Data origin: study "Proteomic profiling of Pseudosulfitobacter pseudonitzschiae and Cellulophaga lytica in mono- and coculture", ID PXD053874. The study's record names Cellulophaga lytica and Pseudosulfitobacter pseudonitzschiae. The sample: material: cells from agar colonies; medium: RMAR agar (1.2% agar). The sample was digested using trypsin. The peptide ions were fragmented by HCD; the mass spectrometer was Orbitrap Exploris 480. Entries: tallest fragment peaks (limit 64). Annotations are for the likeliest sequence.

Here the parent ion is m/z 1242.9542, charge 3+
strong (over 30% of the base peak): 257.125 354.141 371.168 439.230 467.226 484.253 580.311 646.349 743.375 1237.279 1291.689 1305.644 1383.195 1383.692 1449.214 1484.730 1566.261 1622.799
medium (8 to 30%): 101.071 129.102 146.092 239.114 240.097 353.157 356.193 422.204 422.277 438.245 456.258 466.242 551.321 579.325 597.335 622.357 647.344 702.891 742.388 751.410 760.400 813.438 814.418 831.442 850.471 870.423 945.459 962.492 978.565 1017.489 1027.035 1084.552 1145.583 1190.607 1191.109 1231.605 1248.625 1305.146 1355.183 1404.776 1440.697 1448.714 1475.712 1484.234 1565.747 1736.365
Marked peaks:
* 1291.69 = y11
* 467.23 = b4-17
* 1383.69 = y25(2+) 13C
* 354.14 = b3-17
* 580.31 = b5-17
* 1237.28 = precursor-17(3+)
* 1449.21 = y26(2+) 13C
* 484.25 = b4
* 646.35 = y11(2+)
* 1305.64 = y23(2+) 13C
* 257.13 = b2
* 371.17 = b3
* 743.38 = b6-17
* 1383.20 = y25(2+)
* 466.24 = b4-18
* 597.34 = b5
* 240.10 = b2-17
* 1484.23 = y27(2+)
* 1191.11 = y21(2+) 13C
* 814.42 = b7-17
* 978.57 = y8
* 579.33 = b5-18
* 1448.71 = y26(2+)
* 1305.15 = y23(2+)
* 422.28 = y3
* 622.36 = y5
* 353.16 = b3-18
* 760.40 = b6
* 742.39 = b6-18
* 1565.75 = y28(2+)
* 831.44 = b7
* 1190.61 = y21(2+)
* 1404.78 = y12
* 239.11 = b2-18
* 751.41 = y6
* 129.10 = y1-18
* 945.46 = b8-17
* 551.32 = y4
* 1475.71 = y27-17(2+)
* 101.07 = a1
* 813.44 = b7-18
* 356.19 = internal QNI
* 456.26 = a4
* 702.89 = y12(2+)
* 850.47 = y7
Match: QQNILYAMGVNDNVDEGSINFIPTDKVEAEFKK, near certain, 99%
Modifications: none
Formula: C164H256N42O55S
Theoretical neutral mass: 3725.8247 Da
Mass error: +4.3 ppm
Intensity explained: 72%
Bonds covered: 17 of 32
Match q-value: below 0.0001
Protein: Na(+)-translocating NADH-quinone reductase subunit C (nqrC, F0RB63)
Protein positions: 46-78
Stretches of unproven order: G9-V10, N11-D12, N13-F21, P23-D25, F31-K33